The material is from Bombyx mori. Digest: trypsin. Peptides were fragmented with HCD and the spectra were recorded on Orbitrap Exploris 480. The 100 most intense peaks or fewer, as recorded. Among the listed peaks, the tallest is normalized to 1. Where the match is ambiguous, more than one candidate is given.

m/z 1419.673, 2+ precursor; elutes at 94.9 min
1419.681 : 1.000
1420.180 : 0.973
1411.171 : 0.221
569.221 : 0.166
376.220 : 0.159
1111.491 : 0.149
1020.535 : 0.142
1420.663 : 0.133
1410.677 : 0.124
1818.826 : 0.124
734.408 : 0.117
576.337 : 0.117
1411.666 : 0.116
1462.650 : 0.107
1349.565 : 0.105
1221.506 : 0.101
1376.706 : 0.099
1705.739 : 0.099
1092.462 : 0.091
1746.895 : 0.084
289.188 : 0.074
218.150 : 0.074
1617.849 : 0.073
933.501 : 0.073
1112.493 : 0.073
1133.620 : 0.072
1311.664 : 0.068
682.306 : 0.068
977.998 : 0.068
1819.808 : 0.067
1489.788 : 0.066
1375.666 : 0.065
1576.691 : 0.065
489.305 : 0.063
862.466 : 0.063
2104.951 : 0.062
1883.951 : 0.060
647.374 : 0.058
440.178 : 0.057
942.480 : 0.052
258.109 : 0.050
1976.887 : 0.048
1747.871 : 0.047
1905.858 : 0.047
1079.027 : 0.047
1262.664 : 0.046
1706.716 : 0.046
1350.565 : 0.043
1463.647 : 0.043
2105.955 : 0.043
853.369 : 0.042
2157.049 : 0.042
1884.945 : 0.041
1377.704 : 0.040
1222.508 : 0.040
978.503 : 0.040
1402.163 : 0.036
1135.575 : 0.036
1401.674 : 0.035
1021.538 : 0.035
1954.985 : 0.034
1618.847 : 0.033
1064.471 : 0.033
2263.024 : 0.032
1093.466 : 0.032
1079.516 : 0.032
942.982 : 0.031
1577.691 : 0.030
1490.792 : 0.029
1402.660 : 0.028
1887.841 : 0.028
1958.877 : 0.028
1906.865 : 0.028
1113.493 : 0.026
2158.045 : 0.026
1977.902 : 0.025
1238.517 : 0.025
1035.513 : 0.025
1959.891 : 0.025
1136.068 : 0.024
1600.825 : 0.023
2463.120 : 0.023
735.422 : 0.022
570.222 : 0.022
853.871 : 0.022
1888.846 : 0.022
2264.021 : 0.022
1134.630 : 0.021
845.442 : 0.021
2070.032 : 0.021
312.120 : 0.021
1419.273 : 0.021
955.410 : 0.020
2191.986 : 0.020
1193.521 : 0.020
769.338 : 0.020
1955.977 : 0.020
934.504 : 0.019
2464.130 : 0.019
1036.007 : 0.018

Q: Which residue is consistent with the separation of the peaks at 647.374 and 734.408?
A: Gap of 87.034 observed, consistent with residue mass 87.032 for serine (S).

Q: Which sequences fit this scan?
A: {"[-17.0265]-QAEQELSDAHEQLNELSAQSASLSAAK": "secure"}

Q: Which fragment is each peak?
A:
ion	m/z
y2	218.150
y3	289.188
y4	376.220
y5	489.305
y6	576.337
y7	647.374
y8	734.408
y9	862.466
y10	933.501
y11	1020.535
y12	1133.620
y13	1262.664
y14	1376.706
y15	1489.788
y16	1617.849
y17	1746.895
y18	1883.951
y18²⁺	942.480
y19	1954.985
y19²⁺	977.998
y20	2070.032
y20²⁺	1035.513
y21	2157.049
y21²⁺	1079.027
y22²⁺	1135.575
b3	312.120
b4	440.178
b5	569.221
b6	682.306
b7	769.338
b9	955.410
b10	1092.462
b11	1221.506
b12	1349.565
b13	1462.650
b14	1576.691
b15	1705.739
b15²⁺	853.369
b16	1818.826
b17	1905.858
b18	1976.887
b19	2104.951
b20	2191.986
b21	2263.024
b23	2463.120
y9-NH3	845.442
y16-NH3	1600.825
b17-H2O	1887.841
b18-H2O	1958.877
a10	1064.471
precursor-H2O²⁺	1410.677
precursor²⁺	1419.681
internal EQ	258.109
b5 13C	570.222
b15²⁺ 13C	853.871
y10 13C	934.504
y18²⁺ 13C	942.982
y19²⁺ 13C	978.503
y11 13C	1021.538
y20²⁺ 13C	1036.007
b10 13C	1093.466
y12 13C	1134.630
y22²⁺ 13C	1136.068
b11 13C	1222.508
b12 13C	1350.565
y14 13C	1377.704
precursor-H2O²⁺ 13C	1411.171
precursor-H2O²⁺ 13C2	1411.666
precursor²⁺ 13C	1420.180
b13 13C	1463.647
y15 13C	1490.792
b14 13C	1577.691
y16 13C	1618.847
y18 13C	1884.945
b17-H2O 13C	1888.846
b17 13C	1906.865
y19 13C	1955.977
b18-H2O 13C	1959.891
b18 13C	1977.902
b19 13C	2105.955
y21 13C	2158.045
b21 13C	2264.021
b23 13C	2464.130

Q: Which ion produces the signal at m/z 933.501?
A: Ion: y10. m/z: 933.501. Corresponds to the last 10 residues (AQSASLSAAK), charge 1+.